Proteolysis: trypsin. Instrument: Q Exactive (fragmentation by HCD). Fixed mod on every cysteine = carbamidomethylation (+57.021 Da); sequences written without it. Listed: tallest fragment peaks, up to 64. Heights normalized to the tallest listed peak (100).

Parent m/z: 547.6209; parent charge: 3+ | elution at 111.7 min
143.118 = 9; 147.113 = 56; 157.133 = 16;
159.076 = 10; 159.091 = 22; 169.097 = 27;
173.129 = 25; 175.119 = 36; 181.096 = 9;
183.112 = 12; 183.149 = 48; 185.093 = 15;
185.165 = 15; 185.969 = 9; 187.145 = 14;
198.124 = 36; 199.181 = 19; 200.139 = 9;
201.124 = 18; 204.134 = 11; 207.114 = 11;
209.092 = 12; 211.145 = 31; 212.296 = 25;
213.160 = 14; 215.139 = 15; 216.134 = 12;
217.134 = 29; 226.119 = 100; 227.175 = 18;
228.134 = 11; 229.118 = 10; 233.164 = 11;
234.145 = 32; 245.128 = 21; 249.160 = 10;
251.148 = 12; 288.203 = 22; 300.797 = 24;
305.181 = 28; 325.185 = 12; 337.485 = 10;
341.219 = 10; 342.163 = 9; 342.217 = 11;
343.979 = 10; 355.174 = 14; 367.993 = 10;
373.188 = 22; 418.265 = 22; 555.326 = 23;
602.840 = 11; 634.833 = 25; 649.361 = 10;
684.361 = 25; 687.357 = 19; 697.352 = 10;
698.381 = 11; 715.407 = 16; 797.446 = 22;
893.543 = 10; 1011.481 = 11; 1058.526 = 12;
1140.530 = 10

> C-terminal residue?
Residue: lysine (K).

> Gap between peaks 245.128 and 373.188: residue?
With a residue mass of 128.059, glutamine (Q) matches the gap of 128.060.

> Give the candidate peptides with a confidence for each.
1. FPQPLNM(ox)LEHLASK | near certain, 99%

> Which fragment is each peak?
147.113 = y1, 234.145 = y2, 217.134 = a2, 305.181 = y3, 684.361 = y6, 634.833 = y11++, 555.326 = y5, 797.446 = y7, 373.188 = b3, 418.265 = y4, 245.128 = b2, 201.124 = y4-NH3++, 355.174 = b3-H2O, 216.134 = y2-H2O, 1058.526 = y9, 325.185 = int(PLN), 602.840 = y11-CH4SO++

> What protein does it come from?
Glucosidase II alpha subunit (Ganab, D3ZAN3), residues 468 to 481; the same sequence is also encoded elsewhere (other genes: 1).